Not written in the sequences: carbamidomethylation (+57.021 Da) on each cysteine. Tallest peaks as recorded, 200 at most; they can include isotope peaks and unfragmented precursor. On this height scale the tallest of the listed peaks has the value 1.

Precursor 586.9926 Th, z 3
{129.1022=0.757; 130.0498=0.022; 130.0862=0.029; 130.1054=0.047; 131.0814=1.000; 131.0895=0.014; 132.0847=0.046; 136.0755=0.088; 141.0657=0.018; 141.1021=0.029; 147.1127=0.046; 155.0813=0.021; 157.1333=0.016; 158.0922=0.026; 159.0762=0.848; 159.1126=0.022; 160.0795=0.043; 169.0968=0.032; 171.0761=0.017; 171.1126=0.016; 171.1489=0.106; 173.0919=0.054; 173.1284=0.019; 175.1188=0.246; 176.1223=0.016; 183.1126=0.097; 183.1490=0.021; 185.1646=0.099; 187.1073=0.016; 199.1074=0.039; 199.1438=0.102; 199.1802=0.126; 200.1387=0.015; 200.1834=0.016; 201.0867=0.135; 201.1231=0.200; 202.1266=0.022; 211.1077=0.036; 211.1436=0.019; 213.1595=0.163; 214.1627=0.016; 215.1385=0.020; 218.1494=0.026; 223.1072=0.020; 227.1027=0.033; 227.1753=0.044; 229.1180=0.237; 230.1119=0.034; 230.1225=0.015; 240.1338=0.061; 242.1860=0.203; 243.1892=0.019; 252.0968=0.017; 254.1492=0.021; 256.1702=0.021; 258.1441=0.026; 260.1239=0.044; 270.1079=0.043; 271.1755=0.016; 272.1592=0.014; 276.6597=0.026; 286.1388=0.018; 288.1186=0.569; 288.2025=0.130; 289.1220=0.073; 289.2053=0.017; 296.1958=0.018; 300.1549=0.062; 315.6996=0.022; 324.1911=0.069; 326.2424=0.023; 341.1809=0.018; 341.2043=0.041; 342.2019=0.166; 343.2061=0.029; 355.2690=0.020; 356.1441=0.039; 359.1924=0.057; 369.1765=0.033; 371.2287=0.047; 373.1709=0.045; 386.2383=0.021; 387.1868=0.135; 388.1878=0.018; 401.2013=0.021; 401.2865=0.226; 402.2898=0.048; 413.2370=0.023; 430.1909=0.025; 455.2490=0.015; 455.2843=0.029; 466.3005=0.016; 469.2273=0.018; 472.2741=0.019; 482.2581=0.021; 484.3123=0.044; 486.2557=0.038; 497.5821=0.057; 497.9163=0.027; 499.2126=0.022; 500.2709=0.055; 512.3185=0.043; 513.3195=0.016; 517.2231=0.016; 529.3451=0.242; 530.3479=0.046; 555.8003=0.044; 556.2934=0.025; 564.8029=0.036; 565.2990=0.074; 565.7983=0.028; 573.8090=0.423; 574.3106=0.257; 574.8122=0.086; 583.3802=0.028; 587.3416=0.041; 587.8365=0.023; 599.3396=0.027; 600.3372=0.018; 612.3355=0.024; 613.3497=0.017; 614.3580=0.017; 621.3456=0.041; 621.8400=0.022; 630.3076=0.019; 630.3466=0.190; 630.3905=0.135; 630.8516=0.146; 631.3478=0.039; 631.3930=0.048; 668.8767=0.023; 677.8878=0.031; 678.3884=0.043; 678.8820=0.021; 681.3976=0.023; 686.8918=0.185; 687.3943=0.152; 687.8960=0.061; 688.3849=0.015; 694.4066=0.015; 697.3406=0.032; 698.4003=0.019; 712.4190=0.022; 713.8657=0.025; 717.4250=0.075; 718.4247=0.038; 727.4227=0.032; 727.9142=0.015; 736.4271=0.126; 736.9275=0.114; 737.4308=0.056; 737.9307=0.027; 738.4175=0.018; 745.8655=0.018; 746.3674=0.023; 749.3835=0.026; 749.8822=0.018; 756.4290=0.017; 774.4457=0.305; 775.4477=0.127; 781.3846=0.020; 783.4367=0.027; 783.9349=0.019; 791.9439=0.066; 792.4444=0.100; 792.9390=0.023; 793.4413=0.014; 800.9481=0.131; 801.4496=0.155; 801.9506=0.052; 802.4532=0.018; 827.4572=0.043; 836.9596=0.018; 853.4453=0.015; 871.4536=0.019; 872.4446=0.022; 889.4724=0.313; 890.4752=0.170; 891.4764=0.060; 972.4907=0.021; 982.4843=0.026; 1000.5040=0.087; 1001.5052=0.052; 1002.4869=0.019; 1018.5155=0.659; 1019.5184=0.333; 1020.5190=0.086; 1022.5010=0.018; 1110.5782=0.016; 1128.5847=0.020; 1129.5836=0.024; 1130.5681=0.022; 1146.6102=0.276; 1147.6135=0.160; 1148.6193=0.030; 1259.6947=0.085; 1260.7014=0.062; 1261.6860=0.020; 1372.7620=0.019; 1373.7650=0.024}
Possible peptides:
- SAEVLLKEDGSTQLIR: 99%
Intensity explained: 79%; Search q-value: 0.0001; Residues whose order the peaks leave open: S1-A2
Identified fragments: 175.1188 -> y1 | 288.2025 -> y2 | 401.2865 -> y3 | 529.3451 -> y4 | 630.3905 -> y5 | 315.6996 -> y5²⁺ | 717.4250 -> y6 | 774.4457 -> y7 | 889.4724 -> y8 | 1018.5155 -> y9 | 1146.6102 -> y10 | 573.8090 -> y10²⁺ | 1259.6947 -> y11 | 630.3466 -> y11²⁺ | 686.8918 -> y12²⁺ | 736.4271 -> y13²⁺ | 800.9481 -> y14²⁺ | 159.0762 -> b2 | 288.1186 -> b3 | 387.1868 -> b4 | 500.2709 -> b5 | 613.3497 -> b6 | 371.2287 -> b7²⁺ | 158.0922 -> y1-NH3 | 271.1755 -> y2-NH3 | 512.3185 -> y4-NH3 | 756.4290 -> y7-H2O | 872.4446 -> y8-NH3 | 1000.5040 -> y9-H2O | 564.8029 -> y10-H2O²⁺ | 621.3456 -> y11-H2O²⁺ | 677.8878 -> y12-H2O²⁺ | 727.4227 -> y13-H2O²⁺ | 727.9142 -> y13-NH3²⁺ | 791.9439 -> y14-H2O²⁺ | 827.4572 -> y15-H2O²⁺ | 141.0657 -> b2-H2O | 270.1079 -> b3-H2O | 369.1765 -> b4-H2O | 482.2581 -> b5-H2O | 131.0814 -> a2 | 260.1239 -> a3 | 359.1924 -> a4 | 472.2741 -> a5 | 173.0919 -> int AE-CO | 185.1646 -> int VL-CO | 199.1802 -> int LL-CO | 201.0867 -> int AE | 201.1231 -> int EV-CO | 211.1077 -> int EV-H2O | 213.1595 -> int VL | 227.1753 -> int LL | 229.1180 -> int EV | 230.1119 -> int TQ | 240.1338 -> int KE-H2O | 242.1860 -> int LK | 258.1441 -> int KE | 300.1549 -> int AEV | 324.1911 -> int EVL-H2O | 326.2424 -> int VLL | 342.2019 -> int EVL | 355.2690 -> int LLK | 373.1709 -> int KED | 413.2370 -> int AEVL | 430.1909 -> int KEDG | 455.2843 -> int EVLL | 484.3123 -> int LLKE | 486.2557 -> int LKED | 132.0847 -> a2 M+1 | 160.0795 -> b2 M+1 | 176.1223 -> y1 M+1 | 200.1834 -> int LL-CO M+1 | 202.1266 -> int EV-CO M+1 | 214.1627 -> int VL M+1 | 230.1225 -> int EV M+1 | 243.1892 -> int LK M+1 | 289.1220 -> b3 M+1 | 289.2053 -> y2 M+1 | 343.2061 -> int EVL M+1 | 388.1878 -> b4 M+1 | 402.2898 -> y3 M+1 | 513.3195 -> y4-NH3 M+1 | 530.3479 -> y4 M+1 | 574.3106 -> y10²⁺ M+1 | 574.8122 -> y10²⁺ M+2 | 630.8516 -> y11²⁺ M+1 | 631.3478 -> y11²⁺ M+2 | 631.3930 -> y5 M+1 | 678.3884 -> y12-H2O²⁺ M+1 | 687.3943 -> y12²⁺ M+1 | 687.8960 -> y12²⁺ M+2 | 718.4247 -> y6 M+1 | 736.9275 -> y13²⁺ M+1 | 737.4308 -> y13²⁺ M+2 | 737.9307 -> y13²⁺ M+3 | 775.4477 -> y7 M+1 | 792.4444 -> y14-H2O²⁺ M+1 | 792.9390 -> y14-H2O²⁺ M+2 | 793.4413 -> y14-H2O²⁺ M+3 | 801.4496 -> y14²⁺ M+1 | 801.9506 -> y14²⁺ M+2 | 802.4532 -> y14²⁺ M+3 | 890.4752 -> y8 M+1 | 891.4764 -> y8 M+2 | 1001.5052 -> y9-H2O M+1 | 1019.5184 -> y9 M+1 | 1020.5190 -> y9 M+2 | 1147.6135 -> y10 M+1 | 1148.6193 -> y10 M+2 | 1260.7014 -> y11 M+1

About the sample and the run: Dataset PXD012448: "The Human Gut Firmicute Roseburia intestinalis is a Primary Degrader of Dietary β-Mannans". The sample is from Roseburia intestinalis L1-82. Recorded for this sample: strain: L1-82; genome: PRJNA30005; medium: YCFA with 0.5% glucose; time: mid-exponential phase. The sample was digested using trypsin. MS2 spectra: HCD, acquired on Q Exactive.